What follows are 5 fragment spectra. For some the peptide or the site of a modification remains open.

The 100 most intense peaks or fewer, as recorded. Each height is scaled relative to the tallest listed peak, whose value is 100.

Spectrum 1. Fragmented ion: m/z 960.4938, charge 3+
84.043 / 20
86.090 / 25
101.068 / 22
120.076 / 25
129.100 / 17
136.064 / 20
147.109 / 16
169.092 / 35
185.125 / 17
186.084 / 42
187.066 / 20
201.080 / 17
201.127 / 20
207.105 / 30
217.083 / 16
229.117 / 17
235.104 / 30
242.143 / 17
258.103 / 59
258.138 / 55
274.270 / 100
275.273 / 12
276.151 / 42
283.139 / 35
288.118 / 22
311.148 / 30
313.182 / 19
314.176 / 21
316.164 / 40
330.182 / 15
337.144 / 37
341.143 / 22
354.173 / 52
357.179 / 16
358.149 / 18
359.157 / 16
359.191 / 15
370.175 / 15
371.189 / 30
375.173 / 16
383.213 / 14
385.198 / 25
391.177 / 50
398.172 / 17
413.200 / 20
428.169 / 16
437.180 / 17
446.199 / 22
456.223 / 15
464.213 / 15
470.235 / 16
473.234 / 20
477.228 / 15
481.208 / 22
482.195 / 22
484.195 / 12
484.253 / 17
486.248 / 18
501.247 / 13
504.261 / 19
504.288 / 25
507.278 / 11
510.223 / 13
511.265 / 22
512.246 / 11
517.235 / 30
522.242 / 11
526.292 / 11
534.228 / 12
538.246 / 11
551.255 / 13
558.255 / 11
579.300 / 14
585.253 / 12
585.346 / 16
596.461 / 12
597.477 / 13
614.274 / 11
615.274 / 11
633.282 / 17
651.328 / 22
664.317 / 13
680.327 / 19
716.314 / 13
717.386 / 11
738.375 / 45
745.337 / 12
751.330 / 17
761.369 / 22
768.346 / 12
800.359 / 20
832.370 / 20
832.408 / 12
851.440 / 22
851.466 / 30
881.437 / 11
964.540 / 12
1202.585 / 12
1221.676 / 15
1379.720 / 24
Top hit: ANPAFSTEQAIQELGTGEALISFLDEK (0.45); alternatively ANPAFSTEQAIQELGTGEALLSFLDEK (0.45)
Fragment assignments, taking the likeliest candidate: immonium E-H2O 84.043, y1-H2O 129.100, y1 147.109, b2 186.084, y2-H2O 258.138, y2 276.151, b3 283.139, TGE internal 288.118, QAI internal 313.182, PAF internal 316.164, b4-NH3 337.144, b4 354.173, IQE internal 371.189, y3 391.177, y4-H2O 486.248, b5 501.247, y4 504.261, PAFSTE internal 633.282, y5 651.328, y6 738.375, b8-H2O 800.359, y7 851.440, y8 964.540, y13 1379.720

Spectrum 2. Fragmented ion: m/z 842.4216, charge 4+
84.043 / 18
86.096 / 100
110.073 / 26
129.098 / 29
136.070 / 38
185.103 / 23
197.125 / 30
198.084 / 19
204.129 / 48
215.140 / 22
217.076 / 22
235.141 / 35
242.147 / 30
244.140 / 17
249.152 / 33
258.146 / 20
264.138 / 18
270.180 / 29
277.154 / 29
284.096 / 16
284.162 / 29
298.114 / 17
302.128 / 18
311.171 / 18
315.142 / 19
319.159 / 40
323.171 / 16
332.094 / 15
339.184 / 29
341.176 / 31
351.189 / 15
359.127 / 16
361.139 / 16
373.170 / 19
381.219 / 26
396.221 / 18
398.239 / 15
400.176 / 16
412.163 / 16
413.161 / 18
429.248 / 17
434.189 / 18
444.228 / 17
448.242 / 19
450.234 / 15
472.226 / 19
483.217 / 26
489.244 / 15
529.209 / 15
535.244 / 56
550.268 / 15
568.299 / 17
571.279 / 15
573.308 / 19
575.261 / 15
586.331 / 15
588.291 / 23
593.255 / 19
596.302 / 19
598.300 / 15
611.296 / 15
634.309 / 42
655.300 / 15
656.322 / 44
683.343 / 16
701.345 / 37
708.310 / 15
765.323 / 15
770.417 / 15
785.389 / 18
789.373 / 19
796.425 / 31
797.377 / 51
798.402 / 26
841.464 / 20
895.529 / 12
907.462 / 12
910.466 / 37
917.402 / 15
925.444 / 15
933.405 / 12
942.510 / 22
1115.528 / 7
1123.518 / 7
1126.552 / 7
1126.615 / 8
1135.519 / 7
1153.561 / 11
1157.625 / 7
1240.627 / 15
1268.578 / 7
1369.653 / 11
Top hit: LGVQSTDIQPSPVSGMSTVLTDSGVLYVTDDGK (0.90)
Fragment assignments: immonium Q-NH3 84.043, immonium L/I 86.096, b3 270.180, SPV internal 284.162, y3 319.159, b4-NH3 381.219, b4 398.239, y4 434.189, PVSGM internal 472.226, y5 535.244, b6-H2O 568.299, b6 586.331, y6 634.309, b7-H2O 683.343, b7 701.345, b8-H2O 796.425, y7 797.377, y8 910.466, b9-NH3 925.444, b11 1126.552, y11 1153.561, y12 1268.578, y13 1369.653

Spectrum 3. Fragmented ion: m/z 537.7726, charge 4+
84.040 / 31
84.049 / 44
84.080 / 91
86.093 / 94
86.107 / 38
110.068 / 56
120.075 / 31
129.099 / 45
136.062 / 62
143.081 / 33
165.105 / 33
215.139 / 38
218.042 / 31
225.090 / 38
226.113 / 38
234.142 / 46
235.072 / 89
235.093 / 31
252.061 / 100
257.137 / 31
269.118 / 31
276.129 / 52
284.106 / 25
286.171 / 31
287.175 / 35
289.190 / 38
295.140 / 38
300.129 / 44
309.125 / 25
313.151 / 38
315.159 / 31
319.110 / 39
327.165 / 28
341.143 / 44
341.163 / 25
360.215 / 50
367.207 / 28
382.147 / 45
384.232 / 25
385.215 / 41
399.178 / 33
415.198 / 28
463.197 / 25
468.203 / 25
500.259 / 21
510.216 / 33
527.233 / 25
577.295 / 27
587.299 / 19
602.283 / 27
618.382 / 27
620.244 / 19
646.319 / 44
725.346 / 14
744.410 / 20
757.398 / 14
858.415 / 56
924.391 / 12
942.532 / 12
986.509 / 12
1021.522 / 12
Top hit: SM[Oxidation]FQQLPGTGVKPDQFHSK (0.90)
Fragment assignments: immonium K-NH3 84.080, immonium L/I 86.093, immonium H 110.068, y2 234.142, b2 235.072, y5-NH3^2 315.159, b3 382.147, y4-H2O 500.259, b5-H2O 620.244, y5 646.319, y7 858.415, y8 986.509

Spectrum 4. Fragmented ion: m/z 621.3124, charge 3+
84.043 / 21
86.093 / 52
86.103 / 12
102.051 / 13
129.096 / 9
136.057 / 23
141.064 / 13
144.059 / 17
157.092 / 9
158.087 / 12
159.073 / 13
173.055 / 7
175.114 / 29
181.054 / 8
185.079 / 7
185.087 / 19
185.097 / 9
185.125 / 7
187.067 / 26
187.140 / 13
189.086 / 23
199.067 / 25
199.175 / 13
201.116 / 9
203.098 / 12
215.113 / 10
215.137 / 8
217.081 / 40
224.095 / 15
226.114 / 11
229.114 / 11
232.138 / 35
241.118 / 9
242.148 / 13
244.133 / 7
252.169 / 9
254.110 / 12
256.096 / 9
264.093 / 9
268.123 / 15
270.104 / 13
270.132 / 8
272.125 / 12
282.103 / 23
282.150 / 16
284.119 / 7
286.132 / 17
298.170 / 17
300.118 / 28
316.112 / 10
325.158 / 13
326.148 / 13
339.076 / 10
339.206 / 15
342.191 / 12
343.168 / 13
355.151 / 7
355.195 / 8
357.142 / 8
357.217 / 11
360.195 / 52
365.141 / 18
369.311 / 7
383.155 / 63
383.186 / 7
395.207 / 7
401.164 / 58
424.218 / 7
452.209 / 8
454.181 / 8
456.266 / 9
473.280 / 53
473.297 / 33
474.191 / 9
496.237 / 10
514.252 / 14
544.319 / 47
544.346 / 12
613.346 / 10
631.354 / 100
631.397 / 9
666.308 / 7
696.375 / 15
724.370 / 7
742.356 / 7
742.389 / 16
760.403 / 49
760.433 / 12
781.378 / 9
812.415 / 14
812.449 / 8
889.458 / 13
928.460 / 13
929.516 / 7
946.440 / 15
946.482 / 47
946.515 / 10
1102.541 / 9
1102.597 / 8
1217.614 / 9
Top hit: DTTTIIDGVGEESAIQGR (0.90)
Fragment assignments: immonium E-H2O 84.043, immonium L/I 86.093, a2 189.086, b2-H2O 199.067, y2-NH3 215.113, b2 217.081, y2 232.138, DGV internal 272.125, b3-H2O 300.118, GEE internal 316.112, y3-NH3 343.168, y3 360.195, b4-H2O 401.164, y4 473.280, b5-H2O 514.252, y5 544.319, y6-H2O 613.346, y6 631.354, b7-H2O 742.356, y7-H2O 742.389, y7 760.403, y9-H2O 928.460, y9 946.440, b11 1102.541

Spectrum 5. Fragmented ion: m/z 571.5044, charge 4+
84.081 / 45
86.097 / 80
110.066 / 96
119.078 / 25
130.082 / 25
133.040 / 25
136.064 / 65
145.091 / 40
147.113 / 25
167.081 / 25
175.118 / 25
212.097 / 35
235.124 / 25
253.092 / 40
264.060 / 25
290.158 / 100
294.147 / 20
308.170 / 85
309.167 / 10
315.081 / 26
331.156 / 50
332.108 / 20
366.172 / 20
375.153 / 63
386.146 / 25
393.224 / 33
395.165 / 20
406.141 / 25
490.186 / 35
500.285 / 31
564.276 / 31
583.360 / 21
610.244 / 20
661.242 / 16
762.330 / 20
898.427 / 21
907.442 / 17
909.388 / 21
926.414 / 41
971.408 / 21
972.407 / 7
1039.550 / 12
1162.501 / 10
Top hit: GIHPNYDEITATC[Carbamidomethyl]SC[Carbamidomethyl]GNVM[Oxidation]K (0.90)
Fragment assignments: immonium K-NH3 84.081, immonium L/I 86.097, y1 147.113, b3-H2O 290.158, y2 294.147, b3 308.170, y3 393.224, y5-CH4SO 500.285, y5 564.276, b8-NH3 909.388, b8 926.414

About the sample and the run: Organism of origin: Klebsiella pneumoniae. Protease used: trypsin. Acquisition instrument: TripleTOF 5600.